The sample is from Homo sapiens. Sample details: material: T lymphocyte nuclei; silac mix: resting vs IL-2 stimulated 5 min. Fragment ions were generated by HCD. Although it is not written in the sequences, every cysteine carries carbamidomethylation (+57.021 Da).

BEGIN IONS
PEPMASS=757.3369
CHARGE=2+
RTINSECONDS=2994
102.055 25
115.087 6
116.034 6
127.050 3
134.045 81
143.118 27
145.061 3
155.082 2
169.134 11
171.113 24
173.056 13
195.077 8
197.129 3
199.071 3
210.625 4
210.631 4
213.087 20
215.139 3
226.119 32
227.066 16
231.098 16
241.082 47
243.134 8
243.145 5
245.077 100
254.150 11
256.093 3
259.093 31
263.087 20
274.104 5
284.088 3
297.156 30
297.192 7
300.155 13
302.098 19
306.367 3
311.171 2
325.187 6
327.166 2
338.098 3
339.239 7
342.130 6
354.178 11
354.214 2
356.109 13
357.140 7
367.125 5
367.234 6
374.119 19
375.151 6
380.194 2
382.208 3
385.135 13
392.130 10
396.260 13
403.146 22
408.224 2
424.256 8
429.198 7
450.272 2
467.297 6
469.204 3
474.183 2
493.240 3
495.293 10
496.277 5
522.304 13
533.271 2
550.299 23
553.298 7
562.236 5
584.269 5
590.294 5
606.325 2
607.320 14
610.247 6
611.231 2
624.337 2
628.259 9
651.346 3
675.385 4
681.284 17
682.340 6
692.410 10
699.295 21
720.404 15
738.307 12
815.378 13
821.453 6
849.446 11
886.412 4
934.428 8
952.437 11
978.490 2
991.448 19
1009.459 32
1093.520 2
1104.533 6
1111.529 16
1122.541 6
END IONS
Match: N[Deamidated]GETPQAGPVGIEED
Assignment confidence: almost certain, 99%
Formula: C62H96N16O28
Theoretical neutral mass: 1512.6580 Da
Error: +0.8 ppm
Share of listed intensity explained: 77%
Residues whose order the peaks leave open: N1-G2, P5-Q6, G8-V10
Labelled peaks: 102.06 imm E; 116.03 y1-H2O; 134.05 y1; 143.12 internal GI-CO; 145.06 a2; 155.08 internal GP; 169.13 internal PV-CO; 171.11 internal GI; 173.06 b2; 197.13 internal PV; 213.09 internal ET-H2O; 215.14 internal IE-CO; 226.12 internal PQ; 231.10 internal ET; 241.08 internal EE-H2O; 243.13 internal IE; 245.08 y2-H2O; 254.15 internal GPV; 259.09 internal EE; 263.09 y2; 274.10 a3; 284.09 b3-H2O; 297.16 internal PQA; 300.16 internal GIE; 302.10 b3; 311.17 internal GPVG; 325.19 internal AGPV; 327.17 internal TPQ; 354.18 internal PQAG; 367.23 internal PVGI; 374.12 y3-H2O; 375.15 a4; 385.14 b4-H2O; 392.13 y3; 403.15 b4; 429.20 internal GIEE; 496.28 internal PVGIE; 550.30 internal PQAGPV; 562.24 y5; 610.25 b6-H2O; 611.23 b6-NH3; 628.26 b6; 681.28 b7-H2O; 699.30 b7; 738.31 b8-H2O; 815.38 y8; 886.41 y9; 934.43 b10-H2O; 952.44 b10; 991.45 b11-H2O; 1009.46 b11; 1093.52 y11-H2O; 1104.53 b12-H2O; 1111.53 y11; 1122.54 b12